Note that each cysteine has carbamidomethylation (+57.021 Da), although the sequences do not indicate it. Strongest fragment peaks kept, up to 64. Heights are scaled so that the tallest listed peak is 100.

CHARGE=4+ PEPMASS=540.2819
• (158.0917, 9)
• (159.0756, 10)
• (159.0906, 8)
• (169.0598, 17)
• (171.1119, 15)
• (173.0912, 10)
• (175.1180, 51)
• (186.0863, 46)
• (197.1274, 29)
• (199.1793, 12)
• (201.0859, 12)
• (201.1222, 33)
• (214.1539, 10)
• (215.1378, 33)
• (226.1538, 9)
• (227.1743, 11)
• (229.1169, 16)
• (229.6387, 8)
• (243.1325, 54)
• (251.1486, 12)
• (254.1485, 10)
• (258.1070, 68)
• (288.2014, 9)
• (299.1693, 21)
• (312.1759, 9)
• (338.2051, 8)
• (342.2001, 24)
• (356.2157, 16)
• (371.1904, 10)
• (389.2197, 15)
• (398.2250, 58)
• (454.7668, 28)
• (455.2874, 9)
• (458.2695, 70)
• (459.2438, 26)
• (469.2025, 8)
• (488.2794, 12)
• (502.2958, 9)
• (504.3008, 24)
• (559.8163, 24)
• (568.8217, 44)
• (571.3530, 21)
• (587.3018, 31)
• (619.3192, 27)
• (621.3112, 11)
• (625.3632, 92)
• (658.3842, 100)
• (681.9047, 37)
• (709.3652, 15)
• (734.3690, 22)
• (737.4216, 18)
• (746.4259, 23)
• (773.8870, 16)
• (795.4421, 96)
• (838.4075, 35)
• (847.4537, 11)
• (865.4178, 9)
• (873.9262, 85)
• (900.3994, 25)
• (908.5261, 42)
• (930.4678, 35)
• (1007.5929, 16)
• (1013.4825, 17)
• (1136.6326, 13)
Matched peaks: 158.0917 = y1-NH3; 171.1119 = b2; 175.1180 = y1; 299.1693 = b3; 312.1759 = y2; 459.2438 = y3; 587.3018 = y4; 709.3652 = y11++; 734.3690 = y5; 773.8870 = y12++; 838.4075 = y13++; 847.4537 = y6; 865.4178 = y14-NH3++; 873.9262 = y14++; 930.4678 = y15++
Leading candidate: IGQIAEELRGEDIFQFHR
Confidence in the match: 99%
Molecular formula: C96H148N28O29
Calculated mass: 2157.0967 Da
Precursor mass error: +0.8 ppm
Backbone bonds with an ion: 12 of 17
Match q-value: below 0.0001
Precursor neutral mass: 2157.098 Da
Further peaks fit a co-eluting peptide: GAEILEVLHSLPSVR, 3+, precursor 540.64. Ions: 258.1070 = b3; 371.1904 = b4; 458.2695 = y4; 571.3530 = y5; 658.3842 = y6; 795.4421 = y7; 908.5261 = y8; 1007.5929 = y9; 1136.6326 = y10

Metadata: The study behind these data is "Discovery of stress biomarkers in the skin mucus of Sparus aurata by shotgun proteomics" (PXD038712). Taxon: Sparus aurata. The enzyme used for digestion was trypsin. Measurements were performed with Q Exactive as the instrument.